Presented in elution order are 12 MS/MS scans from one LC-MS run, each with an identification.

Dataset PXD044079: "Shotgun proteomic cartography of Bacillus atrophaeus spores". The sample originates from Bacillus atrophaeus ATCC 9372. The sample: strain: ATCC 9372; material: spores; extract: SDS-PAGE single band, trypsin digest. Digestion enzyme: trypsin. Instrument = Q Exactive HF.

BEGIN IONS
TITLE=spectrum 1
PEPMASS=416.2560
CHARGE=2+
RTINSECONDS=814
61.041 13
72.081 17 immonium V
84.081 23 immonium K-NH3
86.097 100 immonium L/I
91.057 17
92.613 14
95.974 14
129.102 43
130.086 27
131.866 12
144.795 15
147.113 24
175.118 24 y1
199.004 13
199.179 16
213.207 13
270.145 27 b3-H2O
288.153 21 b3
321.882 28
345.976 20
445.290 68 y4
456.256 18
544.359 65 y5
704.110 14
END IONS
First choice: SSIVAAKR (probable)
PTMs: none; Elemental formula: C35H66N12O11; Theoretical neutral mass: 830.4974 Da; Cleavages seen: 3 of 7; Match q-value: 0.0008; Source protein: Inner spore coat protein (BATR1942_18400, A0ABM5M311); Taxon: Bacillus atrophaeus

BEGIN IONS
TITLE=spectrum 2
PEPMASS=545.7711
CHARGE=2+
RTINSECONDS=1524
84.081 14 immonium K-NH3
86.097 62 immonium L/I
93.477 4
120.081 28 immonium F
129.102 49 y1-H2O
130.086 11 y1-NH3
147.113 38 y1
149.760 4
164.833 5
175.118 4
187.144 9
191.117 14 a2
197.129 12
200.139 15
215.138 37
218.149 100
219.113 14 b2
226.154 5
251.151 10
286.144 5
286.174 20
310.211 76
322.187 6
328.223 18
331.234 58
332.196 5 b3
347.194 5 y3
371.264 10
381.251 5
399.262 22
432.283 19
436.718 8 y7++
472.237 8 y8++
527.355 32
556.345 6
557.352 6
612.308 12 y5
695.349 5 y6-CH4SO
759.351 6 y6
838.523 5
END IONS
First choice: FALM[Oxidation]HQAEK (probable)
PTMs: oxidation on M4; Elemental formula: C48H75N13O14S; Theoretical neutral mass: 1089.5277 Da; Cleavages seen: 6 of 8; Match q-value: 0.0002; Source protein: Dipeptide ABC transporter (Dipeptide-binding lipoprotein) (BATR1942_04165, A0ABM5LVM4); Taxon: Bacillus atrophaeus

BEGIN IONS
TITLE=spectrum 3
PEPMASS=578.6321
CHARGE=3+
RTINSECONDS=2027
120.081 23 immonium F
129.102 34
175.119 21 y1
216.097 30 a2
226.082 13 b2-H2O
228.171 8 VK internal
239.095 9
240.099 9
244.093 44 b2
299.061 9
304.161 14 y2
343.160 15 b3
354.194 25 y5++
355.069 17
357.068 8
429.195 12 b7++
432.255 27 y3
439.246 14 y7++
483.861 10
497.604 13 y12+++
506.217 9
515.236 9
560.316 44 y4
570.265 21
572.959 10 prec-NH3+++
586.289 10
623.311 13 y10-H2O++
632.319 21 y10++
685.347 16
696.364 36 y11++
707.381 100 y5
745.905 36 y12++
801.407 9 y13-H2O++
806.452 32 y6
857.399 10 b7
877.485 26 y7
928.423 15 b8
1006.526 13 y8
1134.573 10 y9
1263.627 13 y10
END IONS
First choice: NEVKEQEAVFQKER (secure)
PTMs: none; Elemental formula: C74H120N22O26; Theoretical neutral mass: 1732.8744 Da; Cleavages seen: 12 of 13; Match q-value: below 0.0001; Source protein: Processing protease (BATR1942_06235, A0ABM5LWW2); Taxon: Bacillus atrophaeus

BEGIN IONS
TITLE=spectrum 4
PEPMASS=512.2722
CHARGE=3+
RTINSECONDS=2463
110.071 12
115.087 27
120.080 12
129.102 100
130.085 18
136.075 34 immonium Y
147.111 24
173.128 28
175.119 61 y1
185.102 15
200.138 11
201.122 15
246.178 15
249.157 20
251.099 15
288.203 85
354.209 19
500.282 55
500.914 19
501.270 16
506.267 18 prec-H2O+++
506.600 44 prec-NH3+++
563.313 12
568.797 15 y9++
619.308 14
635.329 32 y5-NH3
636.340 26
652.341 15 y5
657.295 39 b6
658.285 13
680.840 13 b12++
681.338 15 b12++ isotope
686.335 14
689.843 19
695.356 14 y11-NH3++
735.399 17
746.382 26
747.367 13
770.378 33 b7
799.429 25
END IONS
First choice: GANREELLSAYRR (probable)
PTMs: none; Elemental formula: C64H107N23O21; Theoretical neutral mass: 1533.8012 Da; Cleavages seen: 5 of 12; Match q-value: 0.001; Source protein: UPF0223 protein BATR1942_05095 (BATR1942_05095, A0ABN3ZB64); Taxon: Bacillus atrophaeus

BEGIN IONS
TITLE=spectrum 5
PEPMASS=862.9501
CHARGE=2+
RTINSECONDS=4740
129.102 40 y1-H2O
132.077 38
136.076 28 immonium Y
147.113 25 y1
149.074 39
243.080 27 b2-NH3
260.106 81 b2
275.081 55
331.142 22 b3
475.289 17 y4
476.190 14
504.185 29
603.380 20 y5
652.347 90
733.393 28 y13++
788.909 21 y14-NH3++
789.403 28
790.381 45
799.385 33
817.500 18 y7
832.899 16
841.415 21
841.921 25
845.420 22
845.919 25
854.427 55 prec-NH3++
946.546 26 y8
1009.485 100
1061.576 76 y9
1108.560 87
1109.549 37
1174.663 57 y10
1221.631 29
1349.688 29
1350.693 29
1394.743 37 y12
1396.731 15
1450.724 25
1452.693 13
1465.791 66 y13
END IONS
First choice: MQAGYIDETLKQSLK (secure)
PTMs: none; Elemental formula: C75H125N19O25S; Theoretical neutral mass: 1723.8815 Da; Cleavages seen: 9 of 14; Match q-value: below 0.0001; Source protein: Acetyl-coenzyme A carboxylase carboxyl transferase subunit alpha (accA, A0ABM5LZV7); Taxon: Bacillus atrophaeus
Probable second peptide in the scan: NC[Carbamidomethyl]TGAIVGYHPFGGFK/2 at m/z 862.91, with 275.081 (b2), 504.185 (b5), 652.347 (y6), 789.403 (y7), 1009.485 (y9), 1108.560 (y10), 1221.631 (y11), 1349.688 (y13)

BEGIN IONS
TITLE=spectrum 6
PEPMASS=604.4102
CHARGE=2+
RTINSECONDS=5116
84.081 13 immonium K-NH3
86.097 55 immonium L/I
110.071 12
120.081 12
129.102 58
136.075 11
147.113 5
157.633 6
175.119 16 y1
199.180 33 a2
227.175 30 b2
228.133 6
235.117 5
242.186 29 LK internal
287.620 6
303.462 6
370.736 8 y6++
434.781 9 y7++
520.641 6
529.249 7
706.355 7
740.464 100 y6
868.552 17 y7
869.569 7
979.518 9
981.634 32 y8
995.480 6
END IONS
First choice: IILKPELIIR (probable)
PTMs: none; Elemental formula: C58H106N14O13; Theoretical neutral mass: 1206.8064 Da; Cleavages seen: 4 of 9; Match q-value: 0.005; Source protein: Transcriptional regulator (BATR1942_01505, A0ABM5LTS6); Taxon: Bacillus atrophaeus

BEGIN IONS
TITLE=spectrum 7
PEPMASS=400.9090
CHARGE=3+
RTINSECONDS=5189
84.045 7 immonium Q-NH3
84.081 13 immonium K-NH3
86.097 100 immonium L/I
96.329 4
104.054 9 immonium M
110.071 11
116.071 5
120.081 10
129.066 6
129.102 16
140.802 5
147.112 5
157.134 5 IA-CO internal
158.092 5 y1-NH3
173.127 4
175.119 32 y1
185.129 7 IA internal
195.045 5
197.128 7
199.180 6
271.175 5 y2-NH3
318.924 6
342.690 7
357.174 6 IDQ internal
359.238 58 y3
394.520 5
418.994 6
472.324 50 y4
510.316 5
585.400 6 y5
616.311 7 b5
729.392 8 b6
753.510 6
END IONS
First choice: MKIDQLIAIR (probable)
PTMs: none; Elemental formula: C53H97N15O14S; Theoretical neutral mass: 1199.7060 Da; Cleavages seen: 4 of 9; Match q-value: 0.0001; Source protein: N-acetyldiaminopimelate deacetylase (BATR1942_04860, A0ABM5LVN0); Taxon: Bacillus atrophaeus

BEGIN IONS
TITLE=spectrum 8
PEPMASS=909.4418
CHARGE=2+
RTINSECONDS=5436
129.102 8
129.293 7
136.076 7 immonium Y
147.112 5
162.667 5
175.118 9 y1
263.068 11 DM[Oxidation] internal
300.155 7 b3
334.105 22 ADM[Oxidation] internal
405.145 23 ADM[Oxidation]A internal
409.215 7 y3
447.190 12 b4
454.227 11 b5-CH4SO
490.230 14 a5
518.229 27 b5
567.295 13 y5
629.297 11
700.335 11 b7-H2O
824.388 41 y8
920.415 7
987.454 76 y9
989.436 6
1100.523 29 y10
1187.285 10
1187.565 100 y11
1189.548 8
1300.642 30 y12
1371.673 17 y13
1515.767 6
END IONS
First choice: IADM[Oxidation]AISIYGAESAAYR (secure)
PTMs: oxidation on M4; Elemental formula: C79H124N20O27S; Theoretical neutral mass: 1816.8666 Da; Cleavages seen: 10 of 16; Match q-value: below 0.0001; Source protein: Acyl-CoA dehydrogenase (BATR1942_02810, A0ABM5LUK9); Taxon: Bacillus atrophaeus

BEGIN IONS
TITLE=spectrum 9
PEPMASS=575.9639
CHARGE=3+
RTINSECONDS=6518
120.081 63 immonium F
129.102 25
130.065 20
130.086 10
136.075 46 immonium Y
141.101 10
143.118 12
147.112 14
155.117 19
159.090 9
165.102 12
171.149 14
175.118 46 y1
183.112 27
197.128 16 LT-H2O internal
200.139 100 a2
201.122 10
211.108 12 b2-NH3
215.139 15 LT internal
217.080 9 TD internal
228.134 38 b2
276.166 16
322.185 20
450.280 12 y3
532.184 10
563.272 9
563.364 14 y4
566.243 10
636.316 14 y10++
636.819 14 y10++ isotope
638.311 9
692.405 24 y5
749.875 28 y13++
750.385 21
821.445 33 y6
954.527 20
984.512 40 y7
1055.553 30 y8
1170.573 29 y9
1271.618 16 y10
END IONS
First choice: NLGGLTDAYEEIFKR (secure)
PTMs: none; Elemental formula: C77H120N20O25; Theoretical neutral mass: 1724.8733 Da; Cleavages seen: 10 of 14; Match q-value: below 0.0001; Source protein: Phosphoribosylaminoimidazole-succinocarboxamide synthase (purC, A0ABM5LTP0); Taxon: Bacillus atrophaeus

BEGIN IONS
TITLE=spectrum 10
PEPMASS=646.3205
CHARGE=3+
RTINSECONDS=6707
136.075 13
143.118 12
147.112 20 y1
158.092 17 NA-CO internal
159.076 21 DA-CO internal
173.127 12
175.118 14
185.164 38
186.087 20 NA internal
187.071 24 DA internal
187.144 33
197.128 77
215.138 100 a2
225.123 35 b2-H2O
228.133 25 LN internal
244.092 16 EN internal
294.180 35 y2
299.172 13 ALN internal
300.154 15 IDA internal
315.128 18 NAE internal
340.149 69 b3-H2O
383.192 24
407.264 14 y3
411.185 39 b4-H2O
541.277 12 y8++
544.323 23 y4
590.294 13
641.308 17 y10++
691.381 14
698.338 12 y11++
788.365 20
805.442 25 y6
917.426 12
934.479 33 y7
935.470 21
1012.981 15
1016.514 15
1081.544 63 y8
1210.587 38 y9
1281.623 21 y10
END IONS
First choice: EIDALNAEFENFHIFK (secure)
PTMs: none; Elemental formula: C90H129N21O27; Theoretical neutral mass: 1935.9367 Da; Cleavages seen: 10 of 15; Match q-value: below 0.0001; Source protein: DNA-directed DNA polymerase (BATR1942_12055, A0ABN3ZF81); Taxon: Bacillus atrophaeus

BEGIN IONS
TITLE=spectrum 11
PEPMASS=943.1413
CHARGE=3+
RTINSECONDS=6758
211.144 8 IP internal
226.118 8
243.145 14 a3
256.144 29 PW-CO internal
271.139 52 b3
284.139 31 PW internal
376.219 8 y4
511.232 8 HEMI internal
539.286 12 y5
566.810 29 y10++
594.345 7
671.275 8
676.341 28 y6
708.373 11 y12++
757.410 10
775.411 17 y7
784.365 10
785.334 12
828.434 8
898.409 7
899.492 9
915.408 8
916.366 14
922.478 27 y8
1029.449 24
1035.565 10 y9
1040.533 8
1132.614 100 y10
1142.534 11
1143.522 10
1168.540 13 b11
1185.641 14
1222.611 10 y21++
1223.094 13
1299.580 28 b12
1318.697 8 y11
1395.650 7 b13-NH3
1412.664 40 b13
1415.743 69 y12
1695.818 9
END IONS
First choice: GNVINMSSVHEMIPWPLFVHYAASK (secure)
PTMs: none; Elemental formula: C130H195N33O34S2; Theoretical neutral mass: 2826.3986 Da; Cleavages seen: 13 of 24; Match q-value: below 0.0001; Source protein: Glucose-1-dehydrogenase (BATR1942_20675, A0ABM5M4J9); Taxon: Bacillus atrophaeus

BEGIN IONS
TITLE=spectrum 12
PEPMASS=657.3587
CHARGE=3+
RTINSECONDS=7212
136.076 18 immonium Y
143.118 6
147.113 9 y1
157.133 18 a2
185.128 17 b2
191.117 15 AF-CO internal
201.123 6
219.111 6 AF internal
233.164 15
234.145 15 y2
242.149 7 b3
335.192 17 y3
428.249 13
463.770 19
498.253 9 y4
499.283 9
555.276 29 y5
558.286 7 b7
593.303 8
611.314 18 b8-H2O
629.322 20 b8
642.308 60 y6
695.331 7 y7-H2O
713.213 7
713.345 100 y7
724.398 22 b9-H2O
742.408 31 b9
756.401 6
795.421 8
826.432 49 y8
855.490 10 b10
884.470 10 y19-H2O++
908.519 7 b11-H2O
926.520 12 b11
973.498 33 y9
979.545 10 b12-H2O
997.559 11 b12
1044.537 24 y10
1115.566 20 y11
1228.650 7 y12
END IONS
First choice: LAGTSAGAIIAAFIASGYTSK (secure)
PTMs: none; Elemental formula: C89H144N22O28; Theoretical neutral mass: 1969.0520 Da; Cleavages seen: 16 of 20; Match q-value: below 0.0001; Source protein: PNPLA domain-containing protein (BATR1942_10570, A0ABM5LYP4); Taxon: Bacillus atrophaeus